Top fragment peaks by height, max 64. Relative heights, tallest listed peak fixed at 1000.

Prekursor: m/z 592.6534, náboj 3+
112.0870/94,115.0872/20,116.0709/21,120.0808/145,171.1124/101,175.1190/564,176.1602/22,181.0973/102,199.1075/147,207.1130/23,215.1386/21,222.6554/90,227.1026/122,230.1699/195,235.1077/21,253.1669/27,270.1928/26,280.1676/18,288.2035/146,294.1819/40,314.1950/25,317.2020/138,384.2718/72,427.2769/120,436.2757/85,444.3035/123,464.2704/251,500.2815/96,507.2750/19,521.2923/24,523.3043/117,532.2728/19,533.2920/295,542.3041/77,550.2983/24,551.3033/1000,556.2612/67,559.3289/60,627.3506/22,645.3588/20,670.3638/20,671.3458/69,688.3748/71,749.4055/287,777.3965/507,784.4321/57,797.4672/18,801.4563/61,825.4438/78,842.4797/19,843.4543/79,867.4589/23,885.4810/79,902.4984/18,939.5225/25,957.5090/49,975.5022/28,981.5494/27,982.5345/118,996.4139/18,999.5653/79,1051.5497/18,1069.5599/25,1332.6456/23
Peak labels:
175.1190 → y1 +R
444.3035 → y3 +IR
222.6554 → y3^2+
559.3289 → y4 +D
280.1676 → y4^2+
688.3748 → y5 +E
801.4563 → y6 +L
902.4984 → y7 +T
999.5653 → y8 +P
500.2815 → y8^2+
317.2020 → b1 +(tmt)-S
464.2704 → b2 +F
551.3033 → b3 +S
777.3965 → b5 +PE
975.5022 → b7 +PT
1332.6456 → b10 +LED
314.1950 → y2-17
427.2769 → y3-17
542.3041 → y4-17
670.3638 → y5-18
671.3458 → y5-17
784.4321 → y6-17
885.4810 → y7-17
981.5494 → y8-18
982.5345 → y8-17
533.2920 → b3-18
436.2757 → a2
523.3043 → a3
749.4055 → a5
171.1124 → internal PT-28
181.0973 → internal PT-18
199.1075 → internal PT
207.1130 → internal FS-28
215.1386 → internal TL
227.1026 → internal PE
235.1077 → internal FS
270.1928 → internal IR
556.2612 → internal PTLED
112.0870 → Imm-R-17
120.0808 → Imm-F
230.1699 → tag ion
Possible peptides:
* (tmt)-SFSPEPTLEDIRR - 0.99
Modified residues: a TMT 6/10/11-plex tag on the N-terminus
Formula: C75[13C]4H127N20[15N]O25
Precursor error: -1.8 ppm
Intensity explained: 87%
Backbone bonds with an ion: 10 of 12
From protein: dCTP pyrophosphatase 1 (DCTPP1, Q9H773)
Organism: Homo sapiens
Measured neutral mass: 1774.938 Da
Residues the ladder does not order: P4-E5, I11-R12

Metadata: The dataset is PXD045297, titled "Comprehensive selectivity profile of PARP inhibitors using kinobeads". Species: Homo sapiens. The sample: material: lysate mix of HEK293, K-562, HepG2 cells and placenta; method: kinobeads pull-down, TMT labelled. Protein cleavage by trypsin.